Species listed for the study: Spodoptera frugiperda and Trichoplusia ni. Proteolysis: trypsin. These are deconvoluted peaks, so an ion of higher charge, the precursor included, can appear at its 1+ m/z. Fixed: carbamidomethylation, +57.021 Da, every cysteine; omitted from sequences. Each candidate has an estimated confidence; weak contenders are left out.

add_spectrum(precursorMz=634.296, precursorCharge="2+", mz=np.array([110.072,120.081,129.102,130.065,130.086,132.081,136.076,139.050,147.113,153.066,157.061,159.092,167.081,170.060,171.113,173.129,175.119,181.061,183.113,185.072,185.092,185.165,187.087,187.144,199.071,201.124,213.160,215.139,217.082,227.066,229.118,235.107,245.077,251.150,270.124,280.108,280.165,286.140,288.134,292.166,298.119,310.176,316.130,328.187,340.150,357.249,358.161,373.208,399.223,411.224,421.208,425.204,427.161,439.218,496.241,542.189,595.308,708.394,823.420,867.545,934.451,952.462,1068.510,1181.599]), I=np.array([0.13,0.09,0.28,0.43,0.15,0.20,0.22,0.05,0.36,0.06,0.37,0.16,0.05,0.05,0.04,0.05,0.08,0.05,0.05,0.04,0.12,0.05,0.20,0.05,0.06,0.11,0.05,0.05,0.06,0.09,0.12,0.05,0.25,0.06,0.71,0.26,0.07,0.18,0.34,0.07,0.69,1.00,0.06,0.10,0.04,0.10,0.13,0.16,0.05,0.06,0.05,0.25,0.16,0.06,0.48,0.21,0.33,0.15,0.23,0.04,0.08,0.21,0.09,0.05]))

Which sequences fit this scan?
EWEDLVADYK
Probability correct: 0.99

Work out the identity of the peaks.
y1 = 147.113, y2 = 310.176, y3 = 425.204, y4 = 496.241, y5 = 595.308, y6 = 708.394, y7 = 823.420, y8 = 952.462, b2 = 316.130, y1-H2O = 129.102, y1-NH3 = 130.086, y2-H2O = 292.166, y8-H2O = 934.451, b2-H2O = 298.119, b3-H2O = 427.161, b4-H2O = 542.189, a2 = 288.134, internal-VA = 171.113, internal-LV-CO = 185.165, internal-DL-CO = 201.124, internal-LV = 213.160, internal-ED-CO = 217.082, internal-ED-H2O = 227.066, internal-DL = 229.118, internal-ED = 245.077, internal-VAD = 286.140, internal-DLV = 328.187, internal-EDL-H2O = 340.150, internal-EDL = 358.161, internal-DLVA = 399.223, imm Y = 136.076, imm W = 159.092

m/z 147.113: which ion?
That peak, m/z 147.113, is y1: the last residue (K), charge 1+.

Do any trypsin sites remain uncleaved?
No, none.

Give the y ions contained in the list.
y1, y2, y3, y4, y5, y6, y7 and y8.

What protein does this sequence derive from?
Transmembrane protein 120 homolog isoform X1 (LOC118269412, A0A9R0D541, Spodoptera frugiperda), residues 9 to 18.